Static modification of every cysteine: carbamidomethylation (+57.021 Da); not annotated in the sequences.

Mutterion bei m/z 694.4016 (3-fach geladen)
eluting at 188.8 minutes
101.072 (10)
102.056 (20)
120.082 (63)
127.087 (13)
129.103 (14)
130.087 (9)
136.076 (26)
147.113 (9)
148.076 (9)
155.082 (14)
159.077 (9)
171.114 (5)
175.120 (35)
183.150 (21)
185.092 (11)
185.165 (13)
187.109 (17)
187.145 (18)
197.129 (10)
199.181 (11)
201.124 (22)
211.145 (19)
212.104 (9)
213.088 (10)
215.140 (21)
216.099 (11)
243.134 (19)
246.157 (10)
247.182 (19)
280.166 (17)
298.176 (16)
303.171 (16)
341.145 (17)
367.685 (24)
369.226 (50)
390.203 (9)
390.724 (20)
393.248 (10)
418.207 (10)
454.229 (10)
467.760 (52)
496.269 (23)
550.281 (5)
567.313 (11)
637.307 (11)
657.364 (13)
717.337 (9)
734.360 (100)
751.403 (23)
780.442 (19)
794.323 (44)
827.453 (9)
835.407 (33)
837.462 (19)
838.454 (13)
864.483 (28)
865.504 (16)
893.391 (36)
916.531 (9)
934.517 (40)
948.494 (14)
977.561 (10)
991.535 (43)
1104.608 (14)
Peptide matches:
#1 PLSIPN[+0.9840]QLLLGPGPSNLPPR (prob. 0.60)
#2 PLSIPNQ[+0.9840]LLLGPGPSNLPPR (prob. 0.40)
Too few site-determining ions to place the modification firmly.
From protein: Alanine--glyoxylate aminotransferase (AGXT, P21549)
Position in protein: 17-36
Organism: Homo sapiens
Measured neutral mass: 2080.183 Da
Explained peaks under the best match: [(175.120, "y1+"), (369.226, "y3+"), (780.442, "y7+"), (390.724, "y7++"), (837.462, "y8+"), (934.517, "y9+"), (467.760, "y9++"), (991.535, "y10+"), (496.269, "y10++"), (1104.608, "y11+"), (211.145, "b2+"), (298.176, "b3+"), (751.403, "b7+"), (864.483, "b8+"), (977.561, "b9+"), (827.453, "y16-NH3++"), (280.166, "b3-H2O+"), (393.248, "b4-H2O+"), (183.150, "a2+"), (127.087, "internal GP-CO"), (155.082, "internal GP"), (171.114, "internal LG"), (185.092, "internal PS"), (201.124, "internal LS"), (212.104, "internal GPG"), (213.088, "internal PN[+0.9840]"), (341.145, "internal PN[+0.9840]Q"), (454.229, "internal IPN[+0.9840]Q"), (567.313, "internal PN[+0.9840]QLL"), (101.072, "Q immonium")]

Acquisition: Sample: Homo sapiens. The sample: method: Q Exactive, LC-MS/MS. Peptides were generated by digestion with trypsin. Frag. method: HCD.